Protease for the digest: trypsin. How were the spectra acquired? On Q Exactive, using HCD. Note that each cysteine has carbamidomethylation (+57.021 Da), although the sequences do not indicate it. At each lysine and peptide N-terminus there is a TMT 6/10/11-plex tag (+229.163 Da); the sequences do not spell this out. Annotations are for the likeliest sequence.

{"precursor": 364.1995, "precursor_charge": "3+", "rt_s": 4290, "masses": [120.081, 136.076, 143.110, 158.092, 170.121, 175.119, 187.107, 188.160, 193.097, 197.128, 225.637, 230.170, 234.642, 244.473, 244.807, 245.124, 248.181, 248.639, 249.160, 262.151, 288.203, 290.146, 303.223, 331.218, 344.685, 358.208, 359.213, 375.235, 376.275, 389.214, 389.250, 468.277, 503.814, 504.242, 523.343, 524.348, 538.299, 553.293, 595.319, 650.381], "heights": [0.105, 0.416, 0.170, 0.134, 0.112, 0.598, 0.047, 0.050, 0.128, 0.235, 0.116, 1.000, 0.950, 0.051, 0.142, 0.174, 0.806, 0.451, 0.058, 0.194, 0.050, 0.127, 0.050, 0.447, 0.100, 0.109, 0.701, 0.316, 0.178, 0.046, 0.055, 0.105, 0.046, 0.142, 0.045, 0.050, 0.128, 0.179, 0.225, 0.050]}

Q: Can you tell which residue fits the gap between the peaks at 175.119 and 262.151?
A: The difference is 87.032, which corresponds to serine (S), residue mass 87.032.

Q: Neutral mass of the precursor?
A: Result 1089.577 Da; calc: (m/z − 1.00728) × 3.

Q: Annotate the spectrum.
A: 136.08 imm Y; 158.09 y1-NH3; 175.12 y1; 230.17 tag ion; 245.12 y2-NH3; 248.64 b2(2+); 262.15 y2; 331.22 a1; 358.21 y3-NH3; 359.21 b1; 375.24 y3; 468.28 a2; 538.30 y4; 553.29 b3; 595.32 y5

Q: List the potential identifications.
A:
- EHGYISR	0.99

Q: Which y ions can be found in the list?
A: y1, y2, y3, y4 and y5.

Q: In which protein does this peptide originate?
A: Heat shock protein beta-1 (HSPB1, P04792), residues 130 to 136.